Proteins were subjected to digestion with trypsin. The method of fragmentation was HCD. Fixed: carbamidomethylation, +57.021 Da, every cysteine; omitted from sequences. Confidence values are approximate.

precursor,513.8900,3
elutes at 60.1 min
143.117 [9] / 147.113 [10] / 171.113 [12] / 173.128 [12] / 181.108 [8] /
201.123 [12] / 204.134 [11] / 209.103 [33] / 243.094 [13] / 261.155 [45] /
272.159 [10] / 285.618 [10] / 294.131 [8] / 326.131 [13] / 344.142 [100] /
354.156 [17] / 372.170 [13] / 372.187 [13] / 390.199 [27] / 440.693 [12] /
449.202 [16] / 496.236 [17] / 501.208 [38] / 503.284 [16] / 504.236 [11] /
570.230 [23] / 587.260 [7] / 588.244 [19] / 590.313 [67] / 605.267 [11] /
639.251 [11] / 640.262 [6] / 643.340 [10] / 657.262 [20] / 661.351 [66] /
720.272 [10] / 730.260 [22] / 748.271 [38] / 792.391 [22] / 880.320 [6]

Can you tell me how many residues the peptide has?
14 residues in total.

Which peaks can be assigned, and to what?
147.113: y1
204.134: y2
261.155: y3
390.199: y4
503.284: y5
590.313: y6
661.351: y7
792.391: y8
209.103: b2
372.170: b3
501.208: b4
588.244: b5
748.271: b6
640.262: b11^2+
372.187: y4-H2O
643.340: y7-H2O
354.156: b3-H2O
570.230: b5-H2O
285.618: b5-H2O^2+
730.260: b6-H2O
181.108: a2
720.272: a6
173.128: SL-CO internal
201.123: SL internal
272.159: ASL internal

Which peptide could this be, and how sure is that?
HAYESCMASLEGGK, secure

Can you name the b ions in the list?
b2, b3, b4, b5, b6 and b11.

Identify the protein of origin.
Cystathionine gamma-synthase (B9G79_00685, A0A1Z3ND33, Bdellovibrio bacteriovorus), residues 57 to 70.